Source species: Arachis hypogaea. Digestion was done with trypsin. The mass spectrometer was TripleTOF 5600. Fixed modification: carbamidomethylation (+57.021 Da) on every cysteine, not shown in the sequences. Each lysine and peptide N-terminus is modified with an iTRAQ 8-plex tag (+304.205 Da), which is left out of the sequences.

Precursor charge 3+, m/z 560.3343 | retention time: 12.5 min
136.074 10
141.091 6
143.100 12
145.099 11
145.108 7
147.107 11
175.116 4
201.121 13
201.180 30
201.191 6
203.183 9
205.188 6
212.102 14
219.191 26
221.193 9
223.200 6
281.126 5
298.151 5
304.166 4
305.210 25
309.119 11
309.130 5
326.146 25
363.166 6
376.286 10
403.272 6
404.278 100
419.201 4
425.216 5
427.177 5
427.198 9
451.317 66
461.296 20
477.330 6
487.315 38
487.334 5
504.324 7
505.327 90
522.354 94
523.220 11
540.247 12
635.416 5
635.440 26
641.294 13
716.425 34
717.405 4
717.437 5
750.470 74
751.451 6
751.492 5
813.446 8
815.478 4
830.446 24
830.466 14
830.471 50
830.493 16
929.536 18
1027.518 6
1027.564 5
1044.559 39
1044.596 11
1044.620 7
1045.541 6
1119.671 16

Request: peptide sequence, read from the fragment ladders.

A precursor at m/z 560.3343 with charge 3+ means a neutral mass of 1677.981 Da.

y series, C-terminal end first, starting from the mass of water plus a proton (19.018):
y1 451.317: +432.299 = K(+304.21)
y2 522.354: +71.037 = A
y3 635.440: +113.086 = L/I
y4 750.470: +115.030 = D
From: last y ion; to: whole peptide (MH+); difference: 928.52 = an open gap

b series, read from the N-terminus, starting from a proton (1.007):
b1 404.278: +403.271 = V with the terminal +304.21
b2 505.327: +101.049 = T
b4 716.425: +211.098 = maybe N + P; order not shown
b5 830.466: +114.041 = N
b6 929.536: +99.070 = V
b7 1044.559: +115.023 = D
Mass difference, last b ion to MH+ minus H2O: 616.42 = an open gap

Together the steps give VT<gap 211.098>NVDLAK, with each open stretch written as its mass. Mass does not tell L from I, so L stands for either.

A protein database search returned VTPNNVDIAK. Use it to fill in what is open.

- PN: calculated 211.096, observed 211.098
Peptide mass: 1677.987 Da (calculated).

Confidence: almost certain
Interpreted peaks: 404.278 (b1); 522.354 (y2); 505.327 (b2); 750.470 (y4); 451.317 (y1); 1044.559 (b7); 487.315 (b2-H2O); 716.425 (b4); 635.440 (y3); 305.210 (intact tag); 326.146 (internal PNN); 929.536 (b6); 212.102 (internal PN); 830.466 (b5); 376.286 (a1); 813.446 (b5-NH3); 477.330 (a2); 425.216 (internal PNNV)